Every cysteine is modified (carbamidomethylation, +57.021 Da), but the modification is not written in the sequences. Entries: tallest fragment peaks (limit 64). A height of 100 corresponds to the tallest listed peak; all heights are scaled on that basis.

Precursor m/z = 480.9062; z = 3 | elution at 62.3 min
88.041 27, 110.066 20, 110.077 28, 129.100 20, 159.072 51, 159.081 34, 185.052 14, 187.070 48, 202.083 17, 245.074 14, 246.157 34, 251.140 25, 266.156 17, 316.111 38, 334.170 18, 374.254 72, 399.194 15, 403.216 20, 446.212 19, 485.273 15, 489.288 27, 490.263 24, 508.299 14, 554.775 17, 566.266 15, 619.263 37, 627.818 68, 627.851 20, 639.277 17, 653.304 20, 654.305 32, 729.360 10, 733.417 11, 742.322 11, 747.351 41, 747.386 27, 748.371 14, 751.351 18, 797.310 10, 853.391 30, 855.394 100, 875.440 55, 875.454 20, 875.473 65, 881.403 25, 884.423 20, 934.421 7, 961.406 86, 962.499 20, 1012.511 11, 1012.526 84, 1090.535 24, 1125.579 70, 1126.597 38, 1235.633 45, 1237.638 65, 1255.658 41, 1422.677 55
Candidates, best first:
#1 DAELHKEEDARK, 0.99
Molecular formula: C59H97N19O23
Intensity explained: 31%
Protein: Chaperone protein DnaK (dnaK, Q9ZMW4)
Protein positions: 512-523
Protein's organism: Helicobacter pylori
Observed mass: 1439.697 Da
Ions assigned: 129.10: y1-H2O, 159.07: a2, 187.07: b2, 316.11: b3, 374.25: y3, 554.78: y9-NH3^2+, 566.27: b5, 627.82: y10^2+, 639.28: b11-NH3^2+, 729.36: y6-H2O, 747.35: y6, 875.45: y7, 934.42: b8-H2O, 1012.51: y8, 1125.58: y9, 1237.64: y10-NH3

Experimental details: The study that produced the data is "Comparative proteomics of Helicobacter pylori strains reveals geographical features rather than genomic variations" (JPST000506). Sample conditions: organism: Helicobacter pylori. Protease: trypsin.